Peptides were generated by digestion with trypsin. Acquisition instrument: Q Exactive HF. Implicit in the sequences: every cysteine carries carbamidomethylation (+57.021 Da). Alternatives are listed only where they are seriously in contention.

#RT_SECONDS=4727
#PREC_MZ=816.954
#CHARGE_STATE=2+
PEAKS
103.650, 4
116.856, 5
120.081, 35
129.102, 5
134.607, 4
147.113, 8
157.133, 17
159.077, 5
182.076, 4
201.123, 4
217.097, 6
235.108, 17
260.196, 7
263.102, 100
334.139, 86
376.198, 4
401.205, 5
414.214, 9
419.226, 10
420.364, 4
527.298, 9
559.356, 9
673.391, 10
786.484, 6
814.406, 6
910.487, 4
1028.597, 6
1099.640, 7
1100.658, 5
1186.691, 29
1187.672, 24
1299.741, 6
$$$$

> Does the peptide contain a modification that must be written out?
Negative.

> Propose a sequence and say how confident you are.
FDAISAELLNWILK
Chance of being right: 0.99

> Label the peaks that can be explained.
263.102 b2 | 334.139 b3 | 120.081 imm F | 1186.691 y10 | 235.108 a2 | 673.391 y5 | 527.298 int LLNW | 414.214 int LNW | 559.356 y4 | 147.113 y1 | 1099.640 y9 | 260.196 y2 | 1299.741 y11 | 1028.597 y8 | 786.484 y6 | 129.102 y1-H2O | 159.077 int SA | 201.123 int IS